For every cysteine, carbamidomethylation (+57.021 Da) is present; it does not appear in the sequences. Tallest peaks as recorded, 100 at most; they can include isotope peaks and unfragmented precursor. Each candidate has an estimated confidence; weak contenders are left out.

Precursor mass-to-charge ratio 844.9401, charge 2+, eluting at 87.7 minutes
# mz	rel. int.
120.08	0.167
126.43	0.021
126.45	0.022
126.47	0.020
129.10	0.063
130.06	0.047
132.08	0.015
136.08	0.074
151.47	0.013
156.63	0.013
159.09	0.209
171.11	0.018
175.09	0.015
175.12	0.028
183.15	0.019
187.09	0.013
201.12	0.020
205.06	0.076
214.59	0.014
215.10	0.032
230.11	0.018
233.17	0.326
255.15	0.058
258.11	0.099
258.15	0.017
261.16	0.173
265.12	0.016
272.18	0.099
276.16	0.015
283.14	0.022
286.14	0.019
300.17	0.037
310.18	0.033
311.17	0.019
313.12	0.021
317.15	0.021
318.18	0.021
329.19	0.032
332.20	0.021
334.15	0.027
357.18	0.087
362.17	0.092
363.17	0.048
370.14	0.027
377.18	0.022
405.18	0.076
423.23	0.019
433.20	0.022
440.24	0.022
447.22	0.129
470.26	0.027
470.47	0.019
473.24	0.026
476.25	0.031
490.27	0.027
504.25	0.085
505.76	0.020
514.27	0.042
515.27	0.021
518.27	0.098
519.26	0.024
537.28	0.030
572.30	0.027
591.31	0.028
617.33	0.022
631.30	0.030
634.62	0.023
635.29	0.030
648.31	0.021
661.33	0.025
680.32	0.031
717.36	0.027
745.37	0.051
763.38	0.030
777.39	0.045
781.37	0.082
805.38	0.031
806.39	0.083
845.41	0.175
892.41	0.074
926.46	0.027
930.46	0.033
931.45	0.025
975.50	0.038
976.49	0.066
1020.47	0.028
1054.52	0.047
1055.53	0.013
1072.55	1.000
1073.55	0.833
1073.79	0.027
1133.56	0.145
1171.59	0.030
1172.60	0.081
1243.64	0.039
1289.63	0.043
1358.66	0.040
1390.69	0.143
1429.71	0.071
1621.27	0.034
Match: FIADAVPGLGSFGFYK (99%)
Mods: none; Molecular formula: C83H117N17O21; Monoisotopic mass: 1687.8610 Da; Error: +2.8 ppm; Backbone bonds with an ion: 9 of 15; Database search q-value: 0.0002; Protein: Spermine/spermidine synthase family protein (SMACR_03851, A0A8S8ZEQ9); Organism: Sordaria macrospora; Measured neutral mass: 1687.866 Da
Assignments: y10 1072.55, y10 13C 1073.55, a2 233.17, b2 261.16, b4 447.22, internal ADA 258.11, b5 518.27, internal ADAV 357.18, Imm-Y 136.08, y1-H2O 129.10, y4 514.27, y9 975.50, y2 310.18, a5 490.27, y5 661.33, b6 617.33, y4 13C 515.27, b3 332.20, internal DAV 286.14, internal LGS 258.15

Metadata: The sample was taken from Sordaria macrospora. Sample conditions: strain: R19027 (wild type); genotype: wild type; genome: PRJNA391581; material: mycelium; time: 7 days; medium: BMM liquid medium; method: trypsin digestion, pH 8. Digestion of the proteins employed trypsin.